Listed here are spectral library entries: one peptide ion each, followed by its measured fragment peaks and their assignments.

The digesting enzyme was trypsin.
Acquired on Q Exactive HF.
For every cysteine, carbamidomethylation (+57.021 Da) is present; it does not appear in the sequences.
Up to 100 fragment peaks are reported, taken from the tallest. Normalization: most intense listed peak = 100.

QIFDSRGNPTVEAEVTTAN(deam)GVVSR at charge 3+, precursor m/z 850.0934
- 175.1194=8 (y1)
- 178.0544=3
- 181.0974=3
- 183.0759=7 (EA-H2O internal)
- 185.1652=9
- 197.1289=9
- 201.0876=10 (EA internal)
- 201.1228=7 (TV internal)
- 212.1037=4 (NP internal)
- 214.1545=28 (a2)
- 215.0688=3
- 229.1180=8 (VE internal)
- 242.1510=13 (b2)
- 244.1663=3
- 262.1511=9 (y2)
- 300.1548=4 (VEA internal)
- 302.5744=3
- 305.1830=4
- 312.1198=6 (EAE-H2O internal)
- 330.1310=9 (EAE internal)
- 361.2195=8 (y3)
- 398.1659=3
- 427.2188=10 (PTVE internal)
- 429.1997=6 (VEAE internal)
- 450.7205=3 (b8-H2O++)
- 460.2872=6 (y4)
- 497.2368=3
- 511.2160=3
- 517.3089=60 (y5)
- 540.7677=9
- 541.2558=13
- 549.7704=16 (b10-H2O++)
- 558.7775=9 (b10++)
- 590.3030=3
- 590.7938=11
- 599.3068=12 (b11-H2O++)
- 614.3188=3 (y6-H2O)
- 627.2996=9 (PTVEAE internal)
- 632.3362=53 (y6)
- 655.3127=3
- 663.8237=25 (b12-H2O++)
- 672.8326=22 (b12++)
- 699.3431=20 (b13-H2O++)
- 703.3743=57 (y7)
- 708.3480=10 (b13++)
- 715.3597=12
- 735.3658=4
- 743.8768=12
- 762.3978=10
- 763.8675=21 (b14-H2O++)
- 772.8684=15 (b14++)
- 777.3792=6
- 804.4199=54 (y8)
- 813.4014=7 (b15-H2O++)
- 826.4009=3
- 841.4622=4
- 842.4797=9
- 844.4414=3
- 844.7568=4
- 857.3925=4
- 861.4635=11
- 869.4427=3
- 892.4127=3
- 901.4172=28 (b8-NH3)
- 905.4676=100 (y9)
- 918.4439=19 (b8)
- 990.5133=24
- 1004.5366=39 (y10)
- 1023.0222=4 (y20++)
- 1023.5161=7 (y20++ isotope)
- 1027.5684=4
- 1081.5125=3
- 1089.5725=21
- 1099.5291=9 (b10-NH3)
- 1103.5217=7
- 1115.5968=9
- 1116.5601=11 (b10)
- 1133.5735=20 (y11)
- 1154.0707=15 (y22++)
- 1170.6038=7
- 1171.6056=15
- 1172.6128=20
- 1174.5498=3
- 1198.5875=13 (b11-NH3)
- 1204.6182=17 (y12)
- 1215.6031=21 (b11)
- 1218.6274=4
- 1287.6333=3
- 1300.6683=6
- 1303.6021=8
- 1327.6345=6 (b12-NH3)
- 1333.6586=20 (y13)
- 1344.6643=10 (b12)
- 1401.7291=6
- 1415.6865=7 (b13)
- 1432.7368=3 (y14)
- 1486.7412=9
- 1527.7135=7 (b14-NH3)
- 1544.7378=12 (b14)
- 1643.7880=3 (b15)
Confidence: confident